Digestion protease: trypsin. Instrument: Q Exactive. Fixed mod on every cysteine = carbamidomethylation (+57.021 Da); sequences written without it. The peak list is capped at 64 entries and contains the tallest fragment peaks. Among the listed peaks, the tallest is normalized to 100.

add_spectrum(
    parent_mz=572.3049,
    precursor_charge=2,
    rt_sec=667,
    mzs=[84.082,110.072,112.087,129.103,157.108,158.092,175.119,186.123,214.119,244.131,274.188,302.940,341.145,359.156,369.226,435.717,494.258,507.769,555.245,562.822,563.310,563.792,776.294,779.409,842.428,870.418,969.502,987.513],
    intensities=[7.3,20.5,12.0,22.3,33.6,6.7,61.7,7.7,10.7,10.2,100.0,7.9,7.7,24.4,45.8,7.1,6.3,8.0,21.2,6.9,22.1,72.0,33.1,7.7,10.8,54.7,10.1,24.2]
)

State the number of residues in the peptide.
Length: 9 residues.

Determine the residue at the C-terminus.
Arginine, symbol R.

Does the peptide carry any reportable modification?
None to report.

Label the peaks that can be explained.
  110.072 Imm-H
  112.087 Imm-R-NH3
  157.108 y1-H2O
  158.092 y1-NH3
  175.119 y1
  244.131 y4-NH3(2+)
  274.188 y2
  435.717 b7(2+)
  494.258 y8(2+)
  563.310 prec-H2O(2+)
  563.792 prec-NH3(2+)
  779.409 y6
  842.428 a7
  870.418 b7
  969.502 b8
  987.513 y8

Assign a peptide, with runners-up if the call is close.
RHAQFTEVR (confident, 98%)

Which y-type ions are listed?
y1, y2, y6 and y8.